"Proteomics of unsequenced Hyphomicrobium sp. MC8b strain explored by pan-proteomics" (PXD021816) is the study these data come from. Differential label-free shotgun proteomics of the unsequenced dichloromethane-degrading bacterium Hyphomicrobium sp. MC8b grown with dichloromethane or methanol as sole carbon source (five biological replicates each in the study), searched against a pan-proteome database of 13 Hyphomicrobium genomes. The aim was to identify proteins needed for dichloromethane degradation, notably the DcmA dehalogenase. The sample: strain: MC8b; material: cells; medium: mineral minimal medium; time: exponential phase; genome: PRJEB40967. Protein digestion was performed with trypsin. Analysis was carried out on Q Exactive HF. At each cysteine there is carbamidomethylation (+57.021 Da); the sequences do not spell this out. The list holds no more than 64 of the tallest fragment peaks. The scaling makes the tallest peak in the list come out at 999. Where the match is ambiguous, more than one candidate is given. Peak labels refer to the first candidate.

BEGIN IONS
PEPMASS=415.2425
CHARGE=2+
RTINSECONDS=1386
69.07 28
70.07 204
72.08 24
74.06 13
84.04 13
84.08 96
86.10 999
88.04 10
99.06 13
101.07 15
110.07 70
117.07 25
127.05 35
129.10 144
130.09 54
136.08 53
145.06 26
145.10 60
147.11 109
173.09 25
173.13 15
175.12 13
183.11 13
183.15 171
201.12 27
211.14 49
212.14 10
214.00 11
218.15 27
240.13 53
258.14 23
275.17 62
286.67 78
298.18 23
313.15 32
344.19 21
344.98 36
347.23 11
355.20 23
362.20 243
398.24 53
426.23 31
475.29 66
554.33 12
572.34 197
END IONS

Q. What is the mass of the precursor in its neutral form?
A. 828.470 Da [(m/z − 1.00728) × 2].

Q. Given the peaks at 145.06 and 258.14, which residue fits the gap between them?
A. Gap 113.08: leucine or isoleucine (L/I), residue mass 113.08.

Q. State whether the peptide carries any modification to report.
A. Negative.

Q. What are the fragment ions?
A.
147.11 → y_1 +K
218.15 → y_2 +A
275.17 → y_3 +G
362.20 → y_4 +S
475.29 → y_5 +I
572.34 → y_6 +P
286.67 → y_6²⁺
145.06 → b_2 +GS
258.14 → b_3 +I
355.20 → b_4 +P
129.10 → y_1-H2O
130.09 → y_1-NH3
201.12 → y_2-NH3
344.19 → y_4-H2O
173.09 → y_4-NH3²⁺
554.33 → y_6-H2O
127.05 → b_2-H2O
240.13 → b_3-H2O
117.07 → a_2
183.15 → internal IP-CO
211.14 → internal IP
298.18 → internal SIP
426.23 → internal PISGA
70.07 → imm(P)
84.08 → imm(K-NH3)
86.10 → imm(L/I)

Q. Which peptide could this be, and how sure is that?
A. GSIPISGAK
Estimated confidence: confident
Other candidates: none found

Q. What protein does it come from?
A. UDP-N-acetylglucosamine 1-carboxyvinyltransferase (murA, A0A1I7MVP9, Hyphomicrobium facile), residues 14 to 22.

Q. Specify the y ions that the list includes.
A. y1, y2, y3, y4, y5 and y6.

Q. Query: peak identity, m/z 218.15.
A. m/z 218.15 is due to y_2, that is, the last 2 residues (AK), charge 1+.